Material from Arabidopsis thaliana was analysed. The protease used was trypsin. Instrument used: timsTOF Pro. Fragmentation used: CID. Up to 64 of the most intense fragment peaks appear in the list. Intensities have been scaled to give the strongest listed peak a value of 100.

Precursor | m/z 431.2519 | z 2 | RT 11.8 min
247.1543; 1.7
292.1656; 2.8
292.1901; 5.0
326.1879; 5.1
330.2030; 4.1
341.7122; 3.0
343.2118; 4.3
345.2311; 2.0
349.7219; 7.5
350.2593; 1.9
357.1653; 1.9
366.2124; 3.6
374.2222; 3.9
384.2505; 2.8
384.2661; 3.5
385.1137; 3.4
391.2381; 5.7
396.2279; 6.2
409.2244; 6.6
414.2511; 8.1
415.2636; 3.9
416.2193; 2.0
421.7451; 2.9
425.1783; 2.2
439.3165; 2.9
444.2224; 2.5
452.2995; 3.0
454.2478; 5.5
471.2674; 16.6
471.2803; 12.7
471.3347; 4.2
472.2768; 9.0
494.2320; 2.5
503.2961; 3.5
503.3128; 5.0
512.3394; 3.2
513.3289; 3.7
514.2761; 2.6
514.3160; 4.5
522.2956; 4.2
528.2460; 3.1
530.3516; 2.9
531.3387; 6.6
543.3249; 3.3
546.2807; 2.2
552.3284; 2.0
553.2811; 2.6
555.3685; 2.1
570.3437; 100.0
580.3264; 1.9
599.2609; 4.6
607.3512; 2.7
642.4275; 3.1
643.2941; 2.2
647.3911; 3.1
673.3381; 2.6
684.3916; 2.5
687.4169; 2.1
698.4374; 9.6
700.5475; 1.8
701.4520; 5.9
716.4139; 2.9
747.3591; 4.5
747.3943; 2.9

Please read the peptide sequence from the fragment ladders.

The neutral mass calculated from the precursor m/z 431.2519 and charge 2+ is 860.489 Da.

From a start of water plus a proton (19.018), the y ions read from the C-terminal end:
y ion 343.2118: +324.1940 = unidentified residues
y ion 414.2511: +71.0393 = A
y ion 471.2674: +57.0163 = G
y ion 570.3437: +99.0763 = V
y ion 698.4374: +128.0937 = K
Last y ion to whole peptide (MH+): 163.06 = Y

b-ion series, N-terminus onward, starting at 1.007 (a proton):
b2 292.1656: +291.1583 = a gap that fits K + Y (order open)
b3 391.2381: +99.0725 = V

Putting the steps together: YKVGA[324.1940]. This is not a full sequence.

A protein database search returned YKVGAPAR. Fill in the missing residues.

PAR accounts for the 324.1940 gap (calc. 324.191).
Whole peptide: calculated 860.487 Da, measured 860.489.

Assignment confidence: 99%
Annotation:
292.17	b_2
326.19	y_3-NH3
343.21	y_3
349.72	y_7²⁺
391.24	b_3
414.25	y_4
454.25	y_5-NH3
471.27	y_5
570.34	y_6
698.44	y_7